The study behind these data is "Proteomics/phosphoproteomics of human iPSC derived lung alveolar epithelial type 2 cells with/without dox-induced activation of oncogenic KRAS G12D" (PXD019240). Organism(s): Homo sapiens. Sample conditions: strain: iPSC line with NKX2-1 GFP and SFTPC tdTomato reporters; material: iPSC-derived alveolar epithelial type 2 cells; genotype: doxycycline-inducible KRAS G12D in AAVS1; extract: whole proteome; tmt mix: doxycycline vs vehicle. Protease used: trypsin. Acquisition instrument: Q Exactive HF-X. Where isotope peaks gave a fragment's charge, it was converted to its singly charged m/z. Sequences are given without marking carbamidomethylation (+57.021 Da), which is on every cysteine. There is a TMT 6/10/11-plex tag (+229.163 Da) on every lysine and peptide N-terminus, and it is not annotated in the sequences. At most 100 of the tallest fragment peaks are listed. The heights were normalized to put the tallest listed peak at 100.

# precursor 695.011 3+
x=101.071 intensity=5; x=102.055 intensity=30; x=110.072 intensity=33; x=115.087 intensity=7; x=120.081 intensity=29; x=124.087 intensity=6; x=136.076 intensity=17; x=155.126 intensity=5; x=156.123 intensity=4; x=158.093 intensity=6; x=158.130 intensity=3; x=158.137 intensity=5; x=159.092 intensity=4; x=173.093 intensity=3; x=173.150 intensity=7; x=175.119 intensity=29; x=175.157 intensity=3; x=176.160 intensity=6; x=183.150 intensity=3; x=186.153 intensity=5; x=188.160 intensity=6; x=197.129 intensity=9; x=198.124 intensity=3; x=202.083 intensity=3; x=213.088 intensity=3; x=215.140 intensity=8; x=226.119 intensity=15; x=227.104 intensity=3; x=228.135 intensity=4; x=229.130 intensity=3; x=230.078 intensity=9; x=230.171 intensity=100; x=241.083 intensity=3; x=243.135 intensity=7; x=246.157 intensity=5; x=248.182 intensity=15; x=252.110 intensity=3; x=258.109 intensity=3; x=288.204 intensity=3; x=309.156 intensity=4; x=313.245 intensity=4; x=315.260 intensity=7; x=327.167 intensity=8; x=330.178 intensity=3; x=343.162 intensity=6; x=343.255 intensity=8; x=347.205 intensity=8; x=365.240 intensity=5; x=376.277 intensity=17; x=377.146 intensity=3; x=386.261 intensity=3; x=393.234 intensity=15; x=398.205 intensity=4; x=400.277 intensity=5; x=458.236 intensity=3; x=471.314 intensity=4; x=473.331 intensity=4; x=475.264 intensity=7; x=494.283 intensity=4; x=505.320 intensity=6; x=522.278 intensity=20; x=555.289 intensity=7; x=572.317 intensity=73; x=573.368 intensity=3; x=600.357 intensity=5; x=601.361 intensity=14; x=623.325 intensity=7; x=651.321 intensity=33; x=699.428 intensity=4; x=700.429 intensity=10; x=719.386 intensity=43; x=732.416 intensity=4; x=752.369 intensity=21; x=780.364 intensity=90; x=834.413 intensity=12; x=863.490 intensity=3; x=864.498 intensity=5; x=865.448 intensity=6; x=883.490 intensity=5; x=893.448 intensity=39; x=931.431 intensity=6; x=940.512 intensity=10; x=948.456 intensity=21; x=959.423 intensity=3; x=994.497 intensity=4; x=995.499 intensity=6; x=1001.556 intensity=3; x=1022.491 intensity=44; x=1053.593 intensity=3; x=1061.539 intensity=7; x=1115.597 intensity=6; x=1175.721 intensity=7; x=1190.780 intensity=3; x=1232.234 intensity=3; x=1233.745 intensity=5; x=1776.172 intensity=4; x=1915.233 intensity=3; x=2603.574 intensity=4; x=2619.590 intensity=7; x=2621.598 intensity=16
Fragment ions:
- 175.12: y1 +R
- 246.16: y2 +A
- 347.21: y3 +T
- 475.26: y4 +Q
- 572.32: y5 +P
- 719.39: y6 +F
- 834.41: y7 +D
- 948.46: y8 +N
- 1061.54: y9 +I
- 393.23: b1 +Y
- 522.28: b2 +E
- 651.32: b3 +E
- 780.36: b4 +E
- 893.45: b5 +L
- 1022.49: b6 +E
- 158.09: y1-NH3
- 229.13: y2-NH3
- 330.18: y3-NH3
- 458.24: y4-NH3
- 555.29: y5-NH3
- 931.43: y8-NH3
- 365.24: a1
- 494.28: a2
- 623.33: a3
- 752.37: a4
- 865.45: a5
- 994.50: a6
- 173.09: int. TA
- 198.12: int. PQ-CO
- 202.08: int. ND-CO
- 215.14: int. EL-CO
- 226.12: int. PQ
- 228.14: int. IN
- 230.08: int. ND
- 243.14: int. EL
- 309.16: int. PQT-H2O
- 327.17: int. PQT
- 343.16: int. IND
- 377.15: int. NDF
- 398.21: int. PQTA
- 101.07: Q immonium
- 102.06: E immonium
- 120.08: F immonium
- 136.08: Y immonium
- 230.17: whole tag
What it could be:
1) YEEELEINDFPQTAR | 99%
Mods: only the fixed ones
Chemical formula: C89[13C]4H140N21[15N]O32
Calculated mass: 2082.0109 Da
Cleavages seen: 14 of 14
Measured neutral mass: 2082.011 Da
Residues whose order the peaks leave open: none